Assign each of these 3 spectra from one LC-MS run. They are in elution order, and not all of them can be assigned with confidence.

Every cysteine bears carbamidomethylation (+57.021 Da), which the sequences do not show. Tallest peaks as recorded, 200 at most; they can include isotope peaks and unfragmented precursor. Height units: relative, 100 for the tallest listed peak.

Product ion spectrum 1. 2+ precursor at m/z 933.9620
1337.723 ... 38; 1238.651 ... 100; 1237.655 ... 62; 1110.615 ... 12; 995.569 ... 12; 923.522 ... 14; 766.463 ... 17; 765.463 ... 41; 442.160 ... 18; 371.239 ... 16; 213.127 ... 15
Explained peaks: y3 371.239; y7 765.463; y9 923.522; y13 1237.655; b5-H2O 442.160; y7 isotope 766.463
First choice: ASADDAVGADASAPSPIPVR [0.60]

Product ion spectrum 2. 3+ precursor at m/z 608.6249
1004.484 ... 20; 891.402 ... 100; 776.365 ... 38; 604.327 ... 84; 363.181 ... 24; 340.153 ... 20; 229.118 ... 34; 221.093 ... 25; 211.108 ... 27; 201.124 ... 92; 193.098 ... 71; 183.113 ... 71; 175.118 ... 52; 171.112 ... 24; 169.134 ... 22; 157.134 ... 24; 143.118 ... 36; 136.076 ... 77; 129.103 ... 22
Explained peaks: y1 175.118; y3 363.181; y6 604.327; y8 776.365; y9 891.402; y10 1004.484; b2 221.093; a2 193.098; internal-VA-CO 143.118; internal-VA 171.112; internal-ID-CO 201.124; internal-ID 229.118; immonium Y 136.076
First choice: GYDSAGVAVIDGDGALGMR [0.90]

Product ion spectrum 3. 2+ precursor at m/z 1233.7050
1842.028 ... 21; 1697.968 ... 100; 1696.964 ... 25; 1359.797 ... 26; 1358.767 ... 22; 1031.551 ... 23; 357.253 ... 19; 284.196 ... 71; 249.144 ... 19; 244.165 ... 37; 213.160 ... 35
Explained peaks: y2 244.165; y3 357.253; y10 1031.551; y13 1358.767; y16 1696.964; b2 213.160; b3 284.196
First choice: LVALAGTGSPQILTLSANSLAMLPK [0.90]

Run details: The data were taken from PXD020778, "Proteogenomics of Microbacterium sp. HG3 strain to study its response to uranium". Sample from Microbacterium sp. Sample details: strain: HG3. Proteolysis: trypsin. The data come from Q Exactive HF.